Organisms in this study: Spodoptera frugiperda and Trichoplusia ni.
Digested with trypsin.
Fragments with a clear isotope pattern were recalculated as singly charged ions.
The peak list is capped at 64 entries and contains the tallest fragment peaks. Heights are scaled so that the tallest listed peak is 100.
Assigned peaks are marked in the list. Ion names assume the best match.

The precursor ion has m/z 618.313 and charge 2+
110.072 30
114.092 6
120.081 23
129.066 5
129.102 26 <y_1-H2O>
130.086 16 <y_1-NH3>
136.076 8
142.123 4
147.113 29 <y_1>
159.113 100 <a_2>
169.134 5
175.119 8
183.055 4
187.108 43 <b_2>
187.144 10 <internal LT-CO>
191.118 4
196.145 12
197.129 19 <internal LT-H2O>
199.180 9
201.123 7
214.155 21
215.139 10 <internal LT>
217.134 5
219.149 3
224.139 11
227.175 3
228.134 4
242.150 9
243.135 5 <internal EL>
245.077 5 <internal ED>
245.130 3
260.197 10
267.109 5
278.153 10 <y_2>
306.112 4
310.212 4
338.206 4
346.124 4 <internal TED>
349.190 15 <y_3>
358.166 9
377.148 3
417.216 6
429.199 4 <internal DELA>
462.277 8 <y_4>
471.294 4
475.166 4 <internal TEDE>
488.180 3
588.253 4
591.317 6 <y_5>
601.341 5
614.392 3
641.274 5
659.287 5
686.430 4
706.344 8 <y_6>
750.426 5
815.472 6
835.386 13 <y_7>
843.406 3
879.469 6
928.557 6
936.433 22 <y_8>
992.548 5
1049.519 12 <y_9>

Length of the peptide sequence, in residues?
It contains 11 residues.

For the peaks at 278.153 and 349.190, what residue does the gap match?
Here the gap is 71.037, a match for alanine (A) with its residue mass of 71.037.

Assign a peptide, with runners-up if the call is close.
#1 SVLTEDELAMK [very high]

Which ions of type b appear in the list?
b2.

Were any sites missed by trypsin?
No site was missed.

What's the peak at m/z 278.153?
m/z 278.153 corresponds to y_2, i.e. the last 2 residues (MK), charge 1+.

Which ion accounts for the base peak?
m/z 159.113: a_2, the first 2 residues (SV), charge 1+, minus CO.